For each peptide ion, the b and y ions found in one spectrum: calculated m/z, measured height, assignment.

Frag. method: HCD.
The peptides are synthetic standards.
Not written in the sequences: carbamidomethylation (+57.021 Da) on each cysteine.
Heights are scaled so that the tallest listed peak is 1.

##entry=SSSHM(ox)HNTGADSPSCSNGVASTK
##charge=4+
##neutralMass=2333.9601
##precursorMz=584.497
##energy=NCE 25
# ProductMz,Height,label
147.11,0.072,y1
248.16,0.070,y2
335.19,0.170,y3
381.15,0.018,b11³⁺
382.20,0.029,y8²⁺
399.15,0.028,b7²⁺
406.23,0.340,y4
410.16,0.031,b12³⁺
442.51,0.031,b13³⁺
449.68,0.044,b8²⁺
462.22,0.167,y9²⁺
471.52,0.121,b14³⁺
478.19,0.053,b9²⁺
505.30,0.099,y5
513.71,0.049,b10²⁺
524.86,0.037,b15³⁺
554.26,0.116,y11²⁺
562.32,0.484,y6
571.22,0.359,b11²⁺
610.90,0.098,b18³⁺
614.74,1.000,b12²⁺
663.26,0.065,b13²⁺
706.78,0.288,b14²⁺
763.39,0.412,y8
830.31,0.048,b16²⁺
915.84,0.044,b18²⁺
923.43,0.162,y9
1010.46,0.053,y10
1141.43,0.026,b11
//

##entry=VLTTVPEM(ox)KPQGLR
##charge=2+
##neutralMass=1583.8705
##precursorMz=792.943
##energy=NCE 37
# ProductMz,Height,label
175.12,0.095,y1
213.16,0.655,b2
314.21,0.149,b3
345.22,0.062,y3
415.26,0.068,b4
423.24,0.031,y7²⁺
473.28,0.022,y4
487.76,0.016,y8²⁺
536.28,0.441,y9²⁺
570.34,0.445,y5
585.82,0.035,y10²⁺
698.43,0.144,y6
743.41,0.018,y13²⁺
845.47,0.085,y7
974.51,0.053,y8
1071.56,1.000,y9
1170.63,0.064,y10
1271.68,0.062,y11
1372.73,0.061,y12
//

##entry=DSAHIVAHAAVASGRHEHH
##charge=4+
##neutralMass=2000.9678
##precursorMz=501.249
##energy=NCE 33
# ProductMz,Height,label
156.08,1.000,y1
203.07,0.079,b2
293.14,0.064,y2
411.16,0.188,b4
416.21,0.405,b8²⁺
422.18,0.017,y3
430.20,0.034,y7²⁺
436.88,0.129,y12³⁺
451.73,0.239,b9²⁺
460.56,0.061,y13³⁺
465.72,0.144,y8²⁺
481.92,0.012,b15³⁺
487.25,0.212,b10²⁺
493.58,0.082,y14³⁺
515.25,0.157,y9²⁺
524.25,0.131,b5
531.28,0.157,y15³⁺
536.78,0.050,b11²⁺
550.77,0.292,y10²⁺
559.24,0.023,y4
570.62,0.045,b17³⁺
572.30,0.030,b12²⁺
576.96,0.134,y16³⁺
586.29,0.398,y11²⁺
600.64,0.036,y17³⁺
616.31,0.103,b18³⁺
623.31,0.104,b6
654.82,0.051,y12²⁺
690.34,0.074,y13²⁺
694.35,0.234,b7
739.87,0.060,y14²⁺
772.36,0.013,y6
796.41,0.035,y15²⁺
831.41,0.015,b8
855.43,0.050,b17²⁺
859.39,0.023,y7
930.43,0.036,y8
//

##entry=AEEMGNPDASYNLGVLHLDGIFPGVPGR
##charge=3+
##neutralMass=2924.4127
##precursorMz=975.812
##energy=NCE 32
# ProductMz,Height,label
175.12,0.109,y1
201.09,0.864,b2
232.14,0.037,y2
291.67,0.026,y6²⁺
329.19,1.000,y3
330.13,0.831,b3
428.26,0.046,y4
461.17,0.070,b4
485.28,0.067,y5
518.19,0.086,b5
582.34,0.925,y6
632.23,0.158,b6
632.84,0.115,y12²⁺
689.39,0.050,y13²⁺
729.40,0.436,y7
738.92,0.025,y14²⁺
767.43,0.106,y15²⁺
823.97,0.061,y16²⁺
842.49,0.047,y8
880.99,0.081,y17²⁺
899.51,0.642,y9
915.35,0.025,b9
962.53,0.085,y18²⁺
1006.04,0.141,y19²⁺
1014.54,0.440,y10
1041.56,0.183,y20²⁺
1099.07,0.069,y21²⁺
1127.62,0.345,y11
1147.60,0.632,y22²⁺
1204.62,0.030,y23²⁺
1233.13,0.082,y24²⁺
1264.68,0.435,y12
1298.65,0.039,y25²⁺
1299.12,0.064,b25²⁺
1377.76,0.323,y13
1476.83,0.060,y14
1533.85,0.250,y15
1646.94,0.048,y16
1760.98,0.031,y17
//

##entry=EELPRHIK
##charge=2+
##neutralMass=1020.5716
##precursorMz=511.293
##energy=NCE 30
# ProductMz,Height,label
147.11,0.461,y1
259.09,0.717,b2
260.20,0.213,y2
325.71,0.187,y5²⁺
372.18,0.063,b3
381.70,0.092,b6²⁺
382.25,0.386,y6²⁺
397.26,0.028,y3
438.24,0.098,b7²⁺
446.77,0.115,y7²⁺
553.36,0.078,y4
625.33,0.082,b5
650.41,1.000,y5
762.39,0.450,b6
875.47,0.395,b7
892.54,0.057,y7
//

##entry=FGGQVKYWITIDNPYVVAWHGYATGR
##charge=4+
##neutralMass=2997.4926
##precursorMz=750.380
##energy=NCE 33
# ProductMz,Height,label
175.12,0.246,y1
205.10,0.825,b2
232.14,0.097,y2
262.12,0.163,b3
333.19,0.092,y3
381.19,0.263,y7²⁺
390.18,0.234,b4
404.23,0.189,y4
474.23,0.206,y8²⁺
483.75,0.202,b8²⁺
489.25,0.284,b5
492.92,0.386,y13³⁺
509.75,0.197,y9²⁺
540.29,0.125,b9²⁺
559.28,0.484,y10²⁺
567.29,0.146,y5
590.81,0.203,b10²⁺
608.81,0.447,y11²⁺
617.34,0.085,b6
624.31,0.950,y6
690.35,0.394,y12²⁺
704.87,0.085,b12²⁺
738.87,1.000,y13²⁺
740.37,0.232,y19³⁺
761.37,0.877,y7
780.40,0.286,b7
795.89,0.257,y14²⁺
837.43,0.070,y21³⁺
853.41,0.391,y15²⁺
909.95,0.095,y16²⁺
923.13,0.109,b24³⁺
947.45,0.626,y8
960.47,0.233,y17²⁺
966.48,0.528,b8
1018.49,0.810,y9
1079.57,0.356,b9
1110.06,0.354,y19²⁺
1117.55,0.693,y10
1119.57,0.124,b19²⁺
1180.61,0.215,b10
1216.61,0.265,b21²⁺
1216.62,0.265,y11
1379.69,0.107,y12
1476.74,0.112,y13
//